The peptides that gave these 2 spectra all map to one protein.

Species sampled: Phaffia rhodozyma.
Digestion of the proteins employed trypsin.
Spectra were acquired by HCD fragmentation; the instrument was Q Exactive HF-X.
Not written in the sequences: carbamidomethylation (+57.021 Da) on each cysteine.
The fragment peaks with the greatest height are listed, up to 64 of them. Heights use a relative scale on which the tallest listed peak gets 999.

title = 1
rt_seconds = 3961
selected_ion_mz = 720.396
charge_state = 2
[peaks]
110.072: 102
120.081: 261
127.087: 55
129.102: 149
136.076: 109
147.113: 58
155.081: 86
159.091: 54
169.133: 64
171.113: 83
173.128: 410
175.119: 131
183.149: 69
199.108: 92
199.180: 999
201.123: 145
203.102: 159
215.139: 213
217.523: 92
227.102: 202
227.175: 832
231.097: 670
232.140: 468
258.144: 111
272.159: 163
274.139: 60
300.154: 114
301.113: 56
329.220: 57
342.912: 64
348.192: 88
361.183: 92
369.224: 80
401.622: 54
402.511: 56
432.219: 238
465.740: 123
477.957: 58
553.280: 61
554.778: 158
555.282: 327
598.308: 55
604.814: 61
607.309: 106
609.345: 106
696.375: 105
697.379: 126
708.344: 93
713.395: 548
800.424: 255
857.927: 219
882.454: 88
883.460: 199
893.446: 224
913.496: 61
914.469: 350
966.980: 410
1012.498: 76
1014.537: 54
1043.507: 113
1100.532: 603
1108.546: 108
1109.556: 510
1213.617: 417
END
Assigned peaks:
- 171.11: internal-LG
- 175.12: y1
- 199.18: a2
- 227.18: b2
- 232.14: y2
- 300.15: internal-LGE
- 301.11: internal-GEN
- 348.19: y7-H2O²⁺
- 361.18: y3
- 432.22: y4
- 598.31: y12-H2O²⁺
- 607.31: y12²⁺
- 713.40: y7
- 800.42: y8
- 914.47: y9
- 1043.51: y10
- 1100.53: y11
- 1213.62: y12
Suggested sequence: LILGENSPAIAEGR (almost certain, 99%)
Likely interfering peptide: TEVPEWSPLSHR [z=2] - b2 231.10, y5 609.35, y6 696.38, y7 882.45, y9 1108.55

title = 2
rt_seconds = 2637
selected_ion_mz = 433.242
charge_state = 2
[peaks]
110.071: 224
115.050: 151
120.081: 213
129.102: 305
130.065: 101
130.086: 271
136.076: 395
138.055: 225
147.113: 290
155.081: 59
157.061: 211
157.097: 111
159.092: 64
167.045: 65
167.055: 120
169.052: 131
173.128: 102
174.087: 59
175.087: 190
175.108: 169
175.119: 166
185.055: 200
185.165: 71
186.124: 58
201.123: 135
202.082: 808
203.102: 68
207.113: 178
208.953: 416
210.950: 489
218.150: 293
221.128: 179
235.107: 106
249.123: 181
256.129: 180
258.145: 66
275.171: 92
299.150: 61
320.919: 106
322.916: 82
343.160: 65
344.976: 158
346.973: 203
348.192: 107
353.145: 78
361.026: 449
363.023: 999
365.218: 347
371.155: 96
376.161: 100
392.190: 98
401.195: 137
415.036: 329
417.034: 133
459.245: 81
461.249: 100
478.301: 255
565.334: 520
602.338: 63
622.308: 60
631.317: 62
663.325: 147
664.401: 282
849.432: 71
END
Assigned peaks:
- 120.08: imm F
- 129.10: y1-H2O
- 130.09: y1-NH3
- 147.11: y1
- 174.09: a2
- 185.06: b2-NH3
- 201.12: y2-NH3
- 202.08: b2
- 218.15: y2
- 348.19: y3-NH3
- 365.22: y3
- 371.16: b4-NH3
- 478.30: y4
- 565.33: y5
- 664.40: y6
Suggested sequence: SNVSIFAK (almost certain, 99%)

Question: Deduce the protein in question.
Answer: Aspartate aminotransferase (A0A0F7SKG2).

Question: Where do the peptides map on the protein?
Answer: LILGENSPAIAEGR (86-99), SNVSIFAK (393-400).

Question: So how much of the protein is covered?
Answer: 5% coverage, from 22 of 413 residues.